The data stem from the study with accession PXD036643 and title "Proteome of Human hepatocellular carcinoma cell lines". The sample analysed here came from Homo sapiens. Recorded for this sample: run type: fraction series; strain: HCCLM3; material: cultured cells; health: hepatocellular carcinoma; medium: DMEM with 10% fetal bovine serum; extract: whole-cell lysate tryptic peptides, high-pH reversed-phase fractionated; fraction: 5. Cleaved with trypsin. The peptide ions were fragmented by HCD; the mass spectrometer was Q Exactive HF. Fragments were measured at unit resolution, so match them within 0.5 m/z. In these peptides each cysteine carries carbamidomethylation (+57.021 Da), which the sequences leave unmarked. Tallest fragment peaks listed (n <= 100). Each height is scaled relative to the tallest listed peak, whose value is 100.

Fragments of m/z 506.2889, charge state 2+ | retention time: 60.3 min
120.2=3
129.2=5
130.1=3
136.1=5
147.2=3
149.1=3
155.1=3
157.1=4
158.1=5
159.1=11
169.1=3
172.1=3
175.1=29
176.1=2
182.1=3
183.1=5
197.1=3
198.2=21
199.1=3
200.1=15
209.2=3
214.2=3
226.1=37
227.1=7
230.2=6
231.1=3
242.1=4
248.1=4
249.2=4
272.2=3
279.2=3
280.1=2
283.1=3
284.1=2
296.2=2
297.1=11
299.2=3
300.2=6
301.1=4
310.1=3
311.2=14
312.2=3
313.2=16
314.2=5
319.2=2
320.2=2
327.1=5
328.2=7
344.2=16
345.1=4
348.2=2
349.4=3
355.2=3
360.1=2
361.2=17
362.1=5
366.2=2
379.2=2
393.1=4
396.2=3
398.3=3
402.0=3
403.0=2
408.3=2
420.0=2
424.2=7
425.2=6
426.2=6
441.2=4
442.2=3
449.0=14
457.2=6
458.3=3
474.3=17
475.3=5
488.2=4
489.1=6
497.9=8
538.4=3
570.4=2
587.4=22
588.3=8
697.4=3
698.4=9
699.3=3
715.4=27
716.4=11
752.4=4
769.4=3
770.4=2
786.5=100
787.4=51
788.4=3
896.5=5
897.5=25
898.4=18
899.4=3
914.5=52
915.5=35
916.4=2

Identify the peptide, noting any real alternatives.
PQAQLLWR
Confidence: confident, 99%

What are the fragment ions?
175.1 -> y1+ +R | 361.2 -> y2+ +W | 474.3 -> y3+ +L | 587.4 -> y4+ +L | 715.4 -> y5+ +Q | 786.5 -> y6+ +A | 914.5 -> y7+ +Q | 226.1 -> b2+ +PQ | 297.1 -> b3+ +A | 538.4 -> b5+ +QL | 157.1 -> y1-H2O+ | 158.1 -> y1-NH3+ | 344.2 -> y2-NH3+ | 457.2 -> y3-NH3+ | 570.4 -> y4-NH3+ | 698.4 -> y5-NH3+ | 897.5 -> y7-NH3+ | 279.2 -> b3-H2O+ | 198.2 -> a2+ | 159.1 -> immonium W | 362.1 -> y2+ isotope | 458.3 -> y3-NH3+ isotope | 475.3 -> y3+ isotope | 588.3 -> y4+ isotope | 699.3 -> y5-NH3+ isotope | 716.4 -> y5+ isotope | 787.4 -> y6+ isotope | 898.4 -> y7-NH3+ isotope | 915.5 -> y7+ isotope

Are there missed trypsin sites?
None present.

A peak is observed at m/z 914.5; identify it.
The peak at m/z 914.5 comes from y7+, that is, the last 7 residues (QAQLLWR), charge 1+.

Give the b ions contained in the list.
b2, b3 and b5.